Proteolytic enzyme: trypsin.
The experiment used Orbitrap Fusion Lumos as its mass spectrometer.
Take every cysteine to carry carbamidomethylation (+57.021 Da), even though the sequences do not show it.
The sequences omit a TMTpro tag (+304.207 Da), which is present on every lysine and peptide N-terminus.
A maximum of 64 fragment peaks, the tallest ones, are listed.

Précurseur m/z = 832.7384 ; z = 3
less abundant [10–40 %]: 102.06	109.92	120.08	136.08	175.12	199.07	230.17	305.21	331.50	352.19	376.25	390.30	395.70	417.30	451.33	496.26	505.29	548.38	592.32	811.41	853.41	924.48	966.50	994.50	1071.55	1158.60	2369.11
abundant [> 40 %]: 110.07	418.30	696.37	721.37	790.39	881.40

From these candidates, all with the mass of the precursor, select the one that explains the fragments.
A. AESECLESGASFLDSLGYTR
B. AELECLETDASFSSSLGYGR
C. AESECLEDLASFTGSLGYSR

The answer is AESECLESGASFLDSLGYTR, option A.

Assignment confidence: 99%
Peak assignments: b4 (721.37), b5 (881.40), y6 (696.37), imm F (120.08), b2 (505.29), y7 (811.41), y8 (924.48), imm E (102.06), y1 (175.12), y9 (1071.55), a5 (853.41), b1 (376.25), y10 (1158.60), intact tag (305.21), y4 (496.26), b6 (994.50), imm Y (136.08), b3 (592.32)